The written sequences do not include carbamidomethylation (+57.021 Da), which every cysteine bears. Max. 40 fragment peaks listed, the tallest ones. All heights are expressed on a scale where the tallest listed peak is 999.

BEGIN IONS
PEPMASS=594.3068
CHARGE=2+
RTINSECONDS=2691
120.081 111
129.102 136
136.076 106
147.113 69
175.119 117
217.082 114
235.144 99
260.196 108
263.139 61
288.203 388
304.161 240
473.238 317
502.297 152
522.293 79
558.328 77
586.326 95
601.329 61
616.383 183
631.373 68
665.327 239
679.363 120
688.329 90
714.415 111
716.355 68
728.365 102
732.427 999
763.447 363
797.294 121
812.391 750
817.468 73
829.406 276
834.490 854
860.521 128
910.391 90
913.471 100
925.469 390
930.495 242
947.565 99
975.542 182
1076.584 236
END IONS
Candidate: VYIFFVDER
ID confidence: very strong
Modified residues: none; Precursor error: -2.7 ppm; Intensity explained: 26%; Bond coverage: 5 of 8; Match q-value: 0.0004; Precursor neutral mass: 1186.599 Da; Order taken from the database: V1-Y2, F5-D7
Annotation:
175.119 y_1 +R
304.161 y_2 +E
665.327 y_5 +FVD
812.391 y_6 +F
925.469 y_7 +I
263.139 b_2 +VY
235.144 a_2
120.081 immonium F
136.076 immonium Y

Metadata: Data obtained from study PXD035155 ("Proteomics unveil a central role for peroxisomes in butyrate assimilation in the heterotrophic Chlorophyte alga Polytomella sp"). Sample species: Polytomella sp. SAG 198.80. Recorded for this sample: strain: SAG 198.80; material: cells; medium: HBP medium with butyrate (1 gC/L); time: exponential growth phase. Protease for the digest: trypsin. Measured on Q Exactive HF.